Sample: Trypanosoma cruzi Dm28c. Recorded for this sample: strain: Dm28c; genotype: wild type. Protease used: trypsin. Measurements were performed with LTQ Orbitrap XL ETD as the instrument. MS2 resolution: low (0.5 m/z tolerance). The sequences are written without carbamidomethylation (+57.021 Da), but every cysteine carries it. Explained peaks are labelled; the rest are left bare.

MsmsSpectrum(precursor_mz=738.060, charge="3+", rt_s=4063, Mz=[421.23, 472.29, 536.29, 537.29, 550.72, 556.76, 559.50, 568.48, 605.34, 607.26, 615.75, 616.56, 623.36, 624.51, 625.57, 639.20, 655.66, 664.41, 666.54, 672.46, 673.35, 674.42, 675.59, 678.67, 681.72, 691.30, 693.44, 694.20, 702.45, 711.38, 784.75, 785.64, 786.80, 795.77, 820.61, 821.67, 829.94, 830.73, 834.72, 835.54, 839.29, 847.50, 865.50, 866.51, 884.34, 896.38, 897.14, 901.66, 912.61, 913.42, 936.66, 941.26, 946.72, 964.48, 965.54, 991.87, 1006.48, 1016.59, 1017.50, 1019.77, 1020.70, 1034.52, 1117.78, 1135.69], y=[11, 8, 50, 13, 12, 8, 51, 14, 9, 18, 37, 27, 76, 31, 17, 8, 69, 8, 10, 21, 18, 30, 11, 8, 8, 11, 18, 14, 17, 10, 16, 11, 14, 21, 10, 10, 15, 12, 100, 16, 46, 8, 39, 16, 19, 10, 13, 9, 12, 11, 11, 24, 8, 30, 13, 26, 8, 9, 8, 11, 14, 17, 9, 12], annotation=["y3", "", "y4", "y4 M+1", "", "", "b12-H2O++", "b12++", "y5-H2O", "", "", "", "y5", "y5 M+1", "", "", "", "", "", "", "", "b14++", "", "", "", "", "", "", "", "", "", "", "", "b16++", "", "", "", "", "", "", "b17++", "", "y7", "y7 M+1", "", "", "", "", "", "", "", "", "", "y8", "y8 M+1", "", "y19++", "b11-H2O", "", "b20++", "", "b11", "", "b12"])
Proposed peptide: TVVADGAHLAVTIVELSDVM[Oxidation]R
Conf.: secure, 99%
Elemental formula: C95H162N26O32S | Protein match: C2 domain-containing protein (TCDM_11424, V5B4V3) | Residues whose order the peaks leave open: T1-V2, V3-V11, E15-L16, V19-M20